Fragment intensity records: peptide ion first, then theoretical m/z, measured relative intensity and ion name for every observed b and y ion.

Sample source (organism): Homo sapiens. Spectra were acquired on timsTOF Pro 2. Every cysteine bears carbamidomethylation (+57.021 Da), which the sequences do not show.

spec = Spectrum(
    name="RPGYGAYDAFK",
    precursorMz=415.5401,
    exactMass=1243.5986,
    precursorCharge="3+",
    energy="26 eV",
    mz=np.array([602.305,531.267,480.245,643.309,311.183,474.246,365.218,771.367,765.368,294.181,880.395,714.346]),
    intensity=np.array([100,80,67,66,53,46,40,34,32,26,22,19]),
    assignment=["b6","b5","y4","y5","b3","b4","y3","y7","b7","y2","b8","y6"]
)

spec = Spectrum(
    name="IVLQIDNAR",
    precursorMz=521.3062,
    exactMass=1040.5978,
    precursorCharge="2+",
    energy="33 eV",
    mz=np.array([829.453,588.310,716.369,475.226,928.521,360.199,213.160,454.302,246.156,326.244,567.386,867.493,796.456,682.413]),
    intensity=np.array([100,78,75,32,26,23,4,3,2,1,1,1,1,1]),
    assignment=["y7","y5","y6","y4","y8","y3","b2","b4","y2","b3","b5","b8","b7","b6"]
)

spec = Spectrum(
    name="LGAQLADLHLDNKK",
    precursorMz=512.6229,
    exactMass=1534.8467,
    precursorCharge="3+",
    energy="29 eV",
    mz=np.array([583.830,711.889,377.714,434.256,242.150,695.378,683.378,647.859,867.505,504.278,389.251,617.362,370.208,275.208,754.421,491.769,483.293,527.288,1053.569,982.532,782.441,1166.653,669.357]),
    intensity=np.array([100,74,72,58,54,54,53,51,49,49,47,43,41,41,35,34,34,31,31,30,25,19,16]),
    assignment=["y10^2","y13^2","y6^2","y7^2","b3","b13^2","y12^2","y11^2","y7","y4","y3","y5","b4","y2","y6","y8^2","b5","y9^2","y9","y8","b8","y10","b7"]
)

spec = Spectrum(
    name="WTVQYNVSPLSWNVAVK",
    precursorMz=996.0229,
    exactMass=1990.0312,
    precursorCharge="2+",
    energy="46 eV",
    mz=np.array([716.409,1100.610,1013.578,416.287,288.134,978.468,530.330,1199.678,317.218,1313.721,1575.759,678.325,891.436,387.203,792.367,515.261,803.441,1275.637,1476.785]),
    intensity=np.array([100,93,91,83,81,79,65,63,57,46,46,44,44,42,41,33,26,21,21]),
    assignment=["y6","y10","y9","y4","b2","b8","y5","y11","y3","y12","b13","b5","b7","b3","b6","b4","y7","b11","y13"]
)

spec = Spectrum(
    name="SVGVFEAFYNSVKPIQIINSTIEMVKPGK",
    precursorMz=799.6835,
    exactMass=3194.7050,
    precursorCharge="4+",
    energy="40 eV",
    mz=np.array([1289.209,451.262,244.129,690.346,883.959,429.282,1203.640,301.187,835.979,619.309,948.553,901.518,788.433,602.324,528.350,659.391,1429.808,1180.156,1041.603,1201.552,940.501,1353.730,884.505,658.866,343.198,1427.265,1002.565,1000.477,1089.597,490.266,1253.691,1114.520,837.414,1204.647,1300.621,1316.724]),
    intensity=np.array([100,92,78,75,70,69,63,62,62,61,61,59,55,54,54,54,54,52,51,49,45,44,43,42,41,39,38,36,33,32,31,29,27,26,23,19]),
    assignment=["y23^2","y8^2","b3","b7","b16^2","y4","y11","y3","y15^2","b6","y17^2","y8","y7","y11^2","y5","y6","y13","y21^2","y19^2","b11","b17^2","y24^2","y16^2","y12^2","b4","y25^2","y9","b9","y10","b5","y22^2","b10","b8","b22^2","b12","y12"]
)

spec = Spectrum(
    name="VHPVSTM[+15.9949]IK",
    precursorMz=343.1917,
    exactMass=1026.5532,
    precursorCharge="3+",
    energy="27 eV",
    mz=np.array([260.197,334.187,237.135,791.433,595.312,407.232,508.280,433.256,694.380]),
    intensity=np.array([100,80,78,72,66,62,51,50,50]),
    assignment=["y2","b3","b2","y7","y5","y3","y4","b4","y6"]
)